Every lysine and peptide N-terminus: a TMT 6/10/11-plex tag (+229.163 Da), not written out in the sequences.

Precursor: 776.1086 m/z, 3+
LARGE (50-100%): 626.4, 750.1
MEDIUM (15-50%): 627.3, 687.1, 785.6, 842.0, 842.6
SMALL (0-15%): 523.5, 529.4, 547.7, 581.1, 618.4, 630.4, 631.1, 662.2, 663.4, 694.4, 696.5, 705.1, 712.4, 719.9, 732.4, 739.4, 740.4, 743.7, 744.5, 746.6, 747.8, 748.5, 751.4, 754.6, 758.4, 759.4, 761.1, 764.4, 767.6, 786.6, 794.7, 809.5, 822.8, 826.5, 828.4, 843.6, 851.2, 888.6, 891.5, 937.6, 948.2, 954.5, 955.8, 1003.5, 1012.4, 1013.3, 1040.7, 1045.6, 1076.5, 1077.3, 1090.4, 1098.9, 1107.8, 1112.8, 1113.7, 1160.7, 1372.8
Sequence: AFLEELLDVLQSLPPAWR (confidence 90%)
PTMs: only the fixed ones | Cleavages seen: 7 of 17 | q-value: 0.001 | From protein: Serine/threonine-protein kinase 11-interacting protein (STK11IP, Q8N1F8) | Protein positions: 899-916 | Observed mass: 2325.304 Da | Residues the ladder does not order: A1-E5, L6-D8, P14-R18
Matched peaks:
626.4 → y5
739.4 → y6
826.5 → y7
954.5 → y8
754.6 → y13 2+
1160.7 → b8
630.4 → b9 2+
1372.8 → b10
687.1 → b10 2+
794.7 → b12 2+
851.2 → b13 2+
809.5 → y7-NH3
785.6 → b12-H2O 2+
842.0 → b13-H2O 2+
627.3 → y5 M+1

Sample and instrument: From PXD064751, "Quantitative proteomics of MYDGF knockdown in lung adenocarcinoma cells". The biological source of the sample is Homo sapiens. Protease for the digest: trypsin. MS instrument: Orbitrap Fusion Lumos | fragmentation: CID. Fragments were measured at unit resolution, so match them within 0.5 m/z.